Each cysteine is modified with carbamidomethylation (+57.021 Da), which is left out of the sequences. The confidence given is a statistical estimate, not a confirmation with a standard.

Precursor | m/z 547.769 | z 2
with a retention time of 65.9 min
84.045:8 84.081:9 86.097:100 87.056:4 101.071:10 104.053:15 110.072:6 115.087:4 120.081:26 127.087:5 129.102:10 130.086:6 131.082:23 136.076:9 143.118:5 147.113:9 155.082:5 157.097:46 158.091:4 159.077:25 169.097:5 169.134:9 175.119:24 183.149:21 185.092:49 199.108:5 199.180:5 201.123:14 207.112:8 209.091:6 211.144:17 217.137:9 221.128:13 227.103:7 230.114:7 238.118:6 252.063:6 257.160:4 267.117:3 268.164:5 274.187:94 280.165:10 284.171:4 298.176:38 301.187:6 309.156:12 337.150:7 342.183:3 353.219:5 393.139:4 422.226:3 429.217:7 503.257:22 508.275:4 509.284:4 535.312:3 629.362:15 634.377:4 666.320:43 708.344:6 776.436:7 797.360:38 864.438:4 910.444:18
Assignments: 86.097 = imm. L/I, 104.053 = imm. M, 136.076 = imm. Y, 157.097 = a2, 158.091 = y1-NH3, 175.119 = y1, 183.149 = int(PL-CO), 185.092 = b2, 211.144 = int(PL), 257.160 = y2-NH3, 274.187 = y2, 280.165 = b3-H2O, 298.176 = b3, 342.183 = int(PLM), 393.139 = int(YGGD), 429.217 = b4, 503.257 = y5, 666.320 = y6, 797.360 = y7, 910.444 = y8
Top candidate: SPLMYGGDVR (almost certain)
Calculated monoisotopic mass: 1093.5226 Da
Share of listed intensity explained: 62%

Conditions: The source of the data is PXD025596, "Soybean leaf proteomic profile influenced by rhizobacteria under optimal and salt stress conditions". Source organism: Glycine max. Sample details: material: leaf; setting: growth chamber, vermiculite; time: 28 days after planting. Enzyme: trypsin. Analysis was carried out on Q Exactive HF.